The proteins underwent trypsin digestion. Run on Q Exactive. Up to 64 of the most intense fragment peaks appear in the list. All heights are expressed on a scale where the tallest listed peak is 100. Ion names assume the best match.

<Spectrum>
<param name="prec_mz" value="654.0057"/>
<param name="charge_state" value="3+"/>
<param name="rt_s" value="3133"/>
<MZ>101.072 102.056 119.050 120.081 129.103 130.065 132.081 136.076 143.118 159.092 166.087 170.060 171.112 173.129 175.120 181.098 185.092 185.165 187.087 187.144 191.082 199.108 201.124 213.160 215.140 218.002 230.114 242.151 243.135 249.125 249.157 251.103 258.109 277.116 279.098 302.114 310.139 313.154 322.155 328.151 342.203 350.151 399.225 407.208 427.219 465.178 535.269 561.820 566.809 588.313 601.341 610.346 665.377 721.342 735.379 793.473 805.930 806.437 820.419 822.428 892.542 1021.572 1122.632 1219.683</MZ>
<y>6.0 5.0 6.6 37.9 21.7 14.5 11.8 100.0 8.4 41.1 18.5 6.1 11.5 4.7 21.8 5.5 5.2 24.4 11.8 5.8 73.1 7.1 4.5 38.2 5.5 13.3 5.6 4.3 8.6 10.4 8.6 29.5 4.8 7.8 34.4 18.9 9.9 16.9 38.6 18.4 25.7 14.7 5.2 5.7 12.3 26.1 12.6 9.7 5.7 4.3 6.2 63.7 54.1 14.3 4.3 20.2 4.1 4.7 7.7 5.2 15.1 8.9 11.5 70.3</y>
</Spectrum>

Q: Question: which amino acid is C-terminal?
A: R (arginine).

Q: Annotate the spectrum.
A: 175.120 is y1+ +R, 665.377 is y5+, 793.473 is y6+ +K, 892.542 is y7+ +V, 1122.632 is y9+ +TE, 561.820 is y9++, 1219.683 is y10+ +P, 610.346 is y10++, 805.930 is y13++ +DYI, 350.151 is b2+ +YW, 465.178 is b3+ +D, 601.341 is y10-H2O++, 322.155 is a2+, 171.112 is int. PT-CO, 181.098 is int. PT-H2O, 199.108 is int. PT, 251.103 is int. DY-CO, 279.098 is int. DY, 302.114 is int. WD, 310.139 is int. PTE-H2O, 328.151 is int. PTE, 427.219 is int. PTEV, 102.056 is imm E, 120.081 is imm F, 136.076 is imm Y, 159.092 is imm W, 806.437 is y13++ isotope

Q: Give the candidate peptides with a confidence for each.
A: YWDYIPTEVKPFFVR (0.99)

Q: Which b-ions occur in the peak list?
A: b2 and b3.